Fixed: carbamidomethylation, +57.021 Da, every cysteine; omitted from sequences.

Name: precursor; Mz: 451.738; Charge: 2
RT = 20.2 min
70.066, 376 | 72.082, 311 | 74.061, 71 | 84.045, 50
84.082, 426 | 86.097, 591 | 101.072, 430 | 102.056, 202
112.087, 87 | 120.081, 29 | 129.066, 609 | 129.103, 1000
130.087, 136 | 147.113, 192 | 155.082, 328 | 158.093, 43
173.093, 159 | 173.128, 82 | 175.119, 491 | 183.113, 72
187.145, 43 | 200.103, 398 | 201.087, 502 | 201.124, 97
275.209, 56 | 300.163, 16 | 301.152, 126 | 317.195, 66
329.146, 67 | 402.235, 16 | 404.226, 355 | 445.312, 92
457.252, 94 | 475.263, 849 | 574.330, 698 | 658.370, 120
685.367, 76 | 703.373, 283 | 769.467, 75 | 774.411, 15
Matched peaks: 175.119 y1 +R | 317.195 y3 +AA | 404.226 y4 +S | 475.263 y5 +A | 574.330 y6 +V | 703.373 y7 +E | 774.411 y8 +A | 129.066 b2 +GA | 200.103 b3 +A | 329.146 b4 +E | 158.093 y1-NH3 | 457.252 y5-H2O | 685.367 y7-H2O | 101.072 a2 | 301.152 a4 | 173.093 int. AE-CO | 201.087 int. AE | 72.082 imm V | 84.045 imm E-H2O | 102.056 imm E | 112.087 imm R-NH3
First choice: GAAEVASAAR (confidence 99%)
PTMs: none | Molecular formula: C36H63N13O14 | Calculated mass: 901.4617 Da | Explained intensity: 61% | Backbone bonds with an ion: 7 of 9 | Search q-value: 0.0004 | Source protein: UDP-glucose:glycoprotein glucosyltransferase (LMXM_08_29_2110, E9ALL2) | Position in protein: 1335-1344 | Taxon: Leishmania mexicana | Neutral mass: 901.461 Da | Order not fixed by the main ion series: G1-A2

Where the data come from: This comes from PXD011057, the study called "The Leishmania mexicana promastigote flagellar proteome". The biological material was derived from Leishmania mexicana MHOM/GT/2001/U1103. The sample: run type: fraction series; time: promastigote stage; material: deflagellated cell bodies; extract: detergent-soluble (1% octylglucoside supernatant); fraction: gel slice 3. Digestion of the proteins employed trypsin. Measurements were performed with Q Exactive as the instrument.